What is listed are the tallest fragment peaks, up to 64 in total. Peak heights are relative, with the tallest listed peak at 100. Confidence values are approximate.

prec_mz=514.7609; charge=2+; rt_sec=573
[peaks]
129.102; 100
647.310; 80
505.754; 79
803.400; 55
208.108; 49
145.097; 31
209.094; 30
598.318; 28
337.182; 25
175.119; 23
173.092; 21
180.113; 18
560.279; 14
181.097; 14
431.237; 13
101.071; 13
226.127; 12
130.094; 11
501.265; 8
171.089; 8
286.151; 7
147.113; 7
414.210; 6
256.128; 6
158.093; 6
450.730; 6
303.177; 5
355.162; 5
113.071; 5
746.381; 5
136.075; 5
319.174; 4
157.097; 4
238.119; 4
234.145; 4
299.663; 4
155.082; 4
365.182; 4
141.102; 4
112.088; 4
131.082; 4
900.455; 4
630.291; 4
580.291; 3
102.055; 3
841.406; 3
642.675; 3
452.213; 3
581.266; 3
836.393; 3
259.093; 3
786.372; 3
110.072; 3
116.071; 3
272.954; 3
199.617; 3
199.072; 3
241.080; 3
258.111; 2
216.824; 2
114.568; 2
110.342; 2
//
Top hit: QPGVSEQQR
Estimated probability: 99%
Other candidates: none in contention
PTMs: none
Theoretical neutral mass: 1027.5047 Da
Error: +2.5 ppm
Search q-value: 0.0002
Organism: Homo sapiens
Stretches of unproven order: none
Marked peaks: {"101.071": "a1", "102.055": "imm E", "112.088": "imm R-NH3", "129.102": "int. GV-CO", "155.082": "int. PG", "157.097": "int. GV", "158.093": "y1-NH3", "175.119": "y1", "208.108": "b2-H2O", "209.094": "b2-NH3", "258.111": "int. EQ", "286.151": "y2-NH3", "303.177": "y2", "365.182": "b4-NH3", "414.210": "y3-NH3", "431.237": "y3", "450.730": "y8(2+)", "452.213": "b5-NH3", "505.754": "p-H2O(2+)", "560.279": "y4", "630.291": "y5-NH3", "647.310": "y5", "746.381": "y6", "786.372": "y7-NH3", "803.400": "y7", "836.393": "b8-H2O", "900.455": "y8"}

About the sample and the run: The biological material was derived from Homo sapiens. The sample: strain: U2OS; material: cells; genotype: stable expression of 3xFlag-tagged C3orf33; treatment: anti-Flag affinity purification; medium: DMEM high glucose with 10% FBS; extract: anti-Flag bead eluate (3xFlag peptide competition). Digestion was done with trypsin. These spectra were measured on Q Exactive.